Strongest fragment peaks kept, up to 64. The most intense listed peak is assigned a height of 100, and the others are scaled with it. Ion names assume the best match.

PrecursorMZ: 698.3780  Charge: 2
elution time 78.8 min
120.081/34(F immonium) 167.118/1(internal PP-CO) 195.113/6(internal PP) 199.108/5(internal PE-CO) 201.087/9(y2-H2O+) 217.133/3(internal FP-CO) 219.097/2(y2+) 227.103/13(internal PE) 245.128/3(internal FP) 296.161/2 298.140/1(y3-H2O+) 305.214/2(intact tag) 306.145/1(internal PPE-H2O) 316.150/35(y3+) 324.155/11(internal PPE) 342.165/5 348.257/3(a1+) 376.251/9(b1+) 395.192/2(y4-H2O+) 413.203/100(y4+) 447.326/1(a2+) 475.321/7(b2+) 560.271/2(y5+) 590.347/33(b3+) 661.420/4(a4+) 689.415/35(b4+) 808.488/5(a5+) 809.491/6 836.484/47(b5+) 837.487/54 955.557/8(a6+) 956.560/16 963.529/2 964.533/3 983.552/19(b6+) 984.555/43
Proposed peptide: (tmtpro)-AVDVFFPPEA (prob. 99%)
Modifications: a TMTpro tag on the N-terminus
Elemental formula: C61[13C]7H99N11[15N]2O18
Cleavages seen: 8 of 9
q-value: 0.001
Measured neutral mass: 1394.741 Da
Peptide ends: one end was not made by the enzyme
Residues whose order the peaks leave open: E9-A10

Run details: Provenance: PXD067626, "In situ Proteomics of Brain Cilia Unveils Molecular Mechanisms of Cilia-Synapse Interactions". The sample analysed here came from Mus musculus. Sample details: extract: streptavidin-enriched biotinylated proteins; fraction: fraction 4. Cleaved with trypsin. How were the ions fragmented? By HCD.